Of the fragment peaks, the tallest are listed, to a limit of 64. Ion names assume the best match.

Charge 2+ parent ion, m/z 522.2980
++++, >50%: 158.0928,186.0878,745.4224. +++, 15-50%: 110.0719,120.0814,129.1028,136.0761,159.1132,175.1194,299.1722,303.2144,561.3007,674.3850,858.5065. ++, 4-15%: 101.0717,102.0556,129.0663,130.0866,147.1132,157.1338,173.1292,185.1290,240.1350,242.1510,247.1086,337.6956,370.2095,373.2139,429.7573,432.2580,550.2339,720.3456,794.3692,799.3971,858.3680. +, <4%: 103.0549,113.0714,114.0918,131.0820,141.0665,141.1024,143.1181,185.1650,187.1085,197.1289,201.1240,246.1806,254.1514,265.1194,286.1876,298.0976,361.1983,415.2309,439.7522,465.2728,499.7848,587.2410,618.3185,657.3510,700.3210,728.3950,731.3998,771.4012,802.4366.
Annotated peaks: 175.12 -> y_1, 303.21 -> y_2, 432.26 -> y_3, 561.30 -> y_4, 674.39 -> y_5, 337.70 -> y_5++, 745.42 -> y_6, 373.21 -> y_6++, 858.51 -> y_7, 429.76 -> y_7++, 465.27 -> y_8++, 186.09 -> b_2, 299.17 -> b_3, 370.21 -> b_4, 286.19 -> y_2-NH3, 415.23 -> y_3-NH3, 728.40 -> y_6-NH3, 158.09 -> a_2, 157.13 -> internal AL-CO, 185.13 -> internal AL, 102.06 -> immonium E
Putative peptide: [+57.0215]-GALALEEKR
Conf.: likely
Measured neutral mass: 1042.581 Da

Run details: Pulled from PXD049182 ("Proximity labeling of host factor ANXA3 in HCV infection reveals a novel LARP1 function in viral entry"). Experimental condition: organism: Homo sapiens; hepatitis C virus; strain: Huh7.5; material: cell lysate streptavidin pull-down; extract: biotinylated proteins, streptavidin enrichment, in-gel trypsin digest. Enzyme used for proteolysis: trypsin. MS2 spectra: HCD, acquired on Q Exactive.